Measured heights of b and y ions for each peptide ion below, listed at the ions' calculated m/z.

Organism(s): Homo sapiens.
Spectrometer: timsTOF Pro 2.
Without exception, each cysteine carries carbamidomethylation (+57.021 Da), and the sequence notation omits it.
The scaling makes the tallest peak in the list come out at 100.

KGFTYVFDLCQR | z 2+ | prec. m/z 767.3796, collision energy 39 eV
333.192 28 b3
434.240 44 b4
463.208 83 y3
576.292 49 y4
597.303 43 b5
691.319 51 y5
696.372 48 b6
838.388 80 y6
843.440 62 b7
937.456 100 y7
958.467 29 b8
1100.519 40 y8
1201.567 28 y9
1348.635 59 y10
1405.657 32 y11

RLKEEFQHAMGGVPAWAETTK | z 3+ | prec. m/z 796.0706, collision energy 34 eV
478.251 26 y4
534.783 68 b8^2
549.288 30 y5
570.301 45 b9^2
635.822 100 b10^2
664.332 60 b11^2
692.843 40 b12^2
728.356 48 y14^2
735.367 35 y6
742.377 76 b13^2
790.904 12 b14^2
826.422 71 b15^2
903.457 43 y8
931.500 50 b7
1002.525 37 y9
1059.547 29 y10
1116.568 30 y11
1247.609 34 y12
1318.646 13 y13

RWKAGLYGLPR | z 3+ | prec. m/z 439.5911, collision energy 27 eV
385.256 21 y3
442.277 79 y4
471.283 77 b3
599.341 57 b5
605.341 75 y5
712.425 93 b6
718.425 100 y6
775.446 33 y7
846.483 58 y8

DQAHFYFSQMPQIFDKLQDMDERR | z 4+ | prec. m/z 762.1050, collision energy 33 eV
475.211 44 y7^2
498.714 32 b8^2
562.743 43 b9^2
599.257 39 b5
628.264 55 b10^2
653.314 79 y10^2
726.849 25 y11^2
762.321 45 b6
783.391 32 y12^2
847.420 47 y13^2
870.896 5 b14^2
895.946 100 y14^2
909.389 38 b7
961.467 35 y15^2
996.421 22 b8
1025.496 27 y16^2
1069.012 16 y17^2
1124.480 45 b9
1255.520 37 b10

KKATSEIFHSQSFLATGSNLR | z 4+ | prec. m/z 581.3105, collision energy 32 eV
257.197 85 b2
429.282 44 b4
489.278 40 y4
546.299 32 y5
565.304 32 b10^2
597.317 45 y11^2
629.333 58 b11^2
645.357 47 b6
647.347 67 y6
672.849 69 b12^2
718.384 56 y7
746.383 100 b13^2
831.468 40 y8
838.444 69 b15^2
905.509 47 b8
978.537 19 y9
1033.519 13 y19^2
1042.568 24 b9
1074.558 30 b20^2

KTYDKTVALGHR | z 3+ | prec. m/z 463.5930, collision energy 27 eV
312.178 41 y2
369.195 59 b6^2
369.199 63 y3
418.729 73 b7^2
482.283 45 y4
553.320 63 y5
580.315 30 y10^2
630.838 100 y11^2
636.335 53 b5
652.389 63 y6
737.383 47 b6
753.437 16 y7
881.532 44 y8
907.488 44 b8
996.559 31 y9

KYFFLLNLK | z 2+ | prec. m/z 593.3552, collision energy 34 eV
374.240 74 y3
487.324 79 y4
699.386 96 b5
747.476 11 y6
812.471 89 b6
894.545 42 y7
1057.608 100 y8

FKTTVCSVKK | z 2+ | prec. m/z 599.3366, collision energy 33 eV
275.208 69 y2
374.276 50 y3
461.308 71 y4
478.266 21 b4
577.334 45 b5
621.339 71 y5
720.407 58 y6
737.365 100 b6
824.397 79 b7
923.466 72 b8

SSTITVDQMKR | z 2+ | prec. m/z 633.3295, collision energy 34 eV
276.119 28 b3
303.214 17 y2
389.203 27 b4
434.254 27 y3
490.251 25 b5
562.313 26 y4
589.319 17 b6
677.340 54 y5
776.408 66 y6
877.456 100 y7
963.445 3 b9
990.540 17 y8
1091.588 19 y9